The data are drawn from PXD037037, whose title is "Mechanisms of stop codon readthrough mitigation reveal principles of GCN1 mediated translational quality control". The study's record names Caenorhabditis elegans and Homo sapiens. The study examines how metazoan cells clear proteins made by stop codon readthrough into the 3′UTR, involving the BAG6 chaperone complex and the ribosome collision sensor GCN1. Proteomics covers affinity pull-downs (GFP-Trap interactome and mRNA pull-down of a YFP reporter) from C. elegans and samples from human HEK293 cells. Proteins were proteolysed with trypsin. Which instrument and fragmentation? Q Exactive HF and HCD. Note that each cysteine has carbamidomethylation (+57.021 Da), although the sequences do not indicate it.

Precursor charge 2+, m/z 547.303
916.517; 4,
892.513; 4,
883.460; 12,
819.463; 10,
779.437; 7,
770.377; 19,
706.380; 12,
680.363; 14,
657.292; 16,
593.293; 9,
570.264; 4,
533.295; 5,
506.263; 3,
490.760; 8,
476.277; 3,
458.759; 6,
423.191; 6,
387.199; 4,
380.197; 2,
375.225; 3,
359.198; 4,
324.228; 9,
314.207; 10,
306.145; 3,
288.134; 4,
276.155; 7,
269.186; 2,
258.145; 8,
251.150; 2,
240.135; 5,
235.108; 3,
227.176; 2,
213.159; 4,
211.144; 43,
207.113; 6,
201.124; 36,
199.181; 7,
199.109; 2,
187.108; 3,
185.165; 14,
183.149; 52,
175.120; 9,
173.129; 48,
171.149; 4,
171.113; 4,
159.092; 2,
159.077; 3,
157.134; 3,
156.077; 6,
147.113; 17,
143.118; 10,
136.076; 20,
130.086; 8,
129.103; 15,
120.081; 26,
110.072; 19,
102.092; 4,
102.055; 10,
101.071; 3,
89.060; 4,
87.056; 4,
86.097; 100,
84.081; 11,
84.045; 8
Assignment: LPLISFM[Oxidation]EK [0.99]
Formula: C51H84N10O14S | Share of listed intensity explained: 61% | Bonds covered: 8 of 8 | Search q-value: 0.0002 | Protein's organism: Caenorhabditis elegans | Residues the ladder does not order: none
Explained peaks: y1 (147.11), y2 (276.16), y3 (423.19), y4 (570.26), y5 (657.29), y6 (770.38), y7 (883.46), y8++ (490.76), b2 (211.14), b3 (324.23), y1-H2O (129.10), y1-NH3 (130.09), y2-H2O (258.15), y4-CH4SO (506.26), y5-CH4SO (593.29), y6-CH4SO (706.38), y7-CH4SO (819.46), y8-CH4SO (916.52), y8-CH4SO++ (458.76), a2 (183.15), internal LI-CO (199.18), internal SF-CO (207.11), internal LI (227.18), internal SF (235.11), immonium E-H2O (84.05), immonium K-NH3 (84.08), immonium L/I (86.10), immonium E (102.06), immonium F (120.08)
Probably co-isolated: SLLVFGTVEK, charge 2, m/z 546.82; its peaks: b2 (201.12), b3 (314.21), y3 (375.23), y5 (533.30), y6 (680.36), y8 (892.51)